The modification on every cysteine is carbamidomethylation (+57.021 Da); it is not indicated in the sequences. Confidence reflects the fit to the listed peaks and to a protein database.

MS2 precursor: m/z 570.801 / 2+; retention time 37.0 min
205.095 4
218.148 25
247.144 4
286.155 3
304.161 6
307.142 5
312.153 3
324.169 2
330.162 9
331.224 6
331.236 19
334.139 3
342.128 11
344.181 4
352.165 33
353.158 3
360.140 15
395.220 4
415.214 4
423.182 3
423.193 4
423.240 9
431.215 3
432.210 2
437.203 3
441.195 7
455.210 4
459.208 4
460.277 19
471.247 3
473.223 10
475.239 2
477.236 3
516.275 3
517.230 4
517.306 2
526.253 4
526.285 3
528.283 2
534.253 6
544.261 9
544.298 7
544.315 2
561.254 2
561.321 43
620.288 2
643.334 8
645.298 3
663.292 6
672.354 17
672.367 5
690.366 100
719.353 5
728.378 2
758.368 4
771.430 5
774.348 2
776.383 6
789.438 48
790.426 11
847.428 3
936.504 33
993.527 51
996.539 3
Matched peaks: 218.148 -> y2 | 331.236 -> y3 | 460.277 -> y4 | 561.321 -> y5 | 690.366 -> y6 | 789.438 -> y7 | 395.220 -> y7 2+ | 936.504 -> y8 | 993.527 -> y9 | 205.095 -> b2 | 352.165 -> b3 | 544.298 -> y5-NH3 | 672.354 -> y6-H2O | 771.430 -> y7-H2O | 324.169 -> a3 | 247.144 -> FV internal | 342.128 -> ETE-H2O internal | 344.181 -> TEL internal | 360.140 -> ETE internal | 459.208 -> VETE internal | 473.223 -> ETEL internal | 477.236 -> FVET internal
Rank 1: FGFVETELAK (firm)
PTMs: none; Monoisotopic mass: 1139.5863 Da; Share of listed intensity explained: 72%; Observed mass: 1139.587 Da; Residues the ladder does not order: A9-K10

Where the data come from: The analysed material came from Caulobacter vibrioides NA1000. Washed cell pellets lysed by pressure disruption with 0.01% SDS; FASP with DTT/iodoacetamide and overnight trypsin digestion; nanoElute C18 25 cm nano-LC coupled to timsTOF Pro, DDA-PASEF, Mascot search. Sample details: strain: NA1000; material: whole cells. The sample was digested using trypsin. Acquisition instrument: timsTOF Pro.